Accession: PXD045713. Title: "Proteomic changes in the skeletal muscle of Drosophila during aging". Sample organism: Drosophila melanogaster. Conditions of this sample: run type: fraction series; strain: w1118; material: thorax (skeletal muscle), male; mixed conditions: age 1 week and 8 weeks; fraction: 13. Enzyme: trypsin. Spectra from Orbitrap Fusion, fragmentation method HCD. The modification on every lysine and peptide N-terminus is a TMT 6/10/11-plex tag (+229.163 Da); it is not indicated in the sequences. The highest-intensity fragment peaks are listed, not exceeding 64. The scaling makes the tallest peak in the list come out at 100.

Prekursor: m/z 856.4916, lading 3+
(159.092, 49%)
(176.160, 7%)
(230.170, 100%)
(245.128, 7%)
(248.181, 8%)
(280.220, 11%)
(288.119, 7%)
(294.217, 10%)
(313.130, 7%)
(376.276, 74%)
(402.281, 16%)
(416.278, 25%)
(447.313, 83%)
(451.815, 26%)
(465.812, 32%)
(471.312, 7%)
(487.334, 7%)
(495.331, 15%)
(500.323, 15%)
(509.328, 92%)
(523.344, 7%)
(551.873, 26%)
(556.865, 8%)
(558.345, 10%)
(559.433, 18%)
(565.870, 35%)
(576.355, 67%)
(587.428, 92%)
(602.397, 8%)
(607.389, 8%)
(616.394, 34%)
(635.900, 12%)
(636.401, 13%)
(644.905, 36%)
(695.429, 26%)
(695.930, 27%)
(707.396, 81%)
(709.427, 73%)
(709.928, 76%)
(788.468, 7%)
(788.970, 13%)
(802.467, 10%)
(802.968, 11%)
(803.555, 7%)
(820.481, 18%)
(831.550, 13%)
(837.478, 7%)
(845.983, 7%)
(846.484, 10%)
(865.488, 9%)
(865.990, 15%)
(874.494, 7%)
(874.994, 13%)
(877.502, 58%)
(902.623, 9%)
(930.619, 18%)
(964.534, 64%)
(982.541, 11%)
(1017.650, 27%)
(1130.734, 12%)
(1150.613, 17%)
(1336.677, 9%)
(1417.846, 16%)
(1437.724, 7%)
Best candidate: KPFVSITGEWSGLMEAK - 0.99
Molecular formula: C110[13C]12H194N23[15N]3O31S
Matched intensity: 86%
Backbone bonds with an ion: 15 of 16
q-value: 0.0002
Fragment ions: 159.092 (W immonium), 230.170 (intact tag), 245.128 (int. PF), 288.119 (int. TGE), 294.217 (b(1)²⁺), 376.276 (y(1)), 416.278 (b(3)²⁺), 447.313 (y(2)), 465.812 (b(4)²⁺), 500.323 (b(5)-H2O²⁺), 509.328 (b(5)²⁺), 556.865 (b(6)-H2O²⁺), 558.345 (y(3)-H2O), 559.433 (a(1)), 565.870 (b(6)²⁺), 576.355 (y(3)), 587.428 (b(1)), 607.389 (b(7)-H2O²⁺), 616.394 (b(7)²⁺), 635.900 (b(8)-H2O²⁺), 636.401 (b(8)-H2O²⁺+i), 644.905 (b(8)²⁺), 707.396 (y(4)), 709.427 (b(9)²⁺), 709.928 (b(9)²⁺+i), 802.467 (b(10)²⁺), 802.968 (b(10)²⁺+i), 803.555 (a(3)), 820.481 (y(5)), 831.550 (b(3)), 845.983 (b(11)²⁺), 846.484 (b(11)²⁺+i), 865.488 (b(12)-H2O²⁺), 865.990 (b(12)-H2O²⁺+i), 874.494 (b(12)²⁺), 874.994 (b(12)²⁺+i), 877.502 (y(6)), 902.623 (a(4)), 930.619 (b(4)), 964.534 (y(7)), 1017.650 (b(5)), 1130.734 (b(6)), 1150.613 (y(8)), 1336.677 (y(10)), 1417.846 (b(9)), 1437.724 (y(11))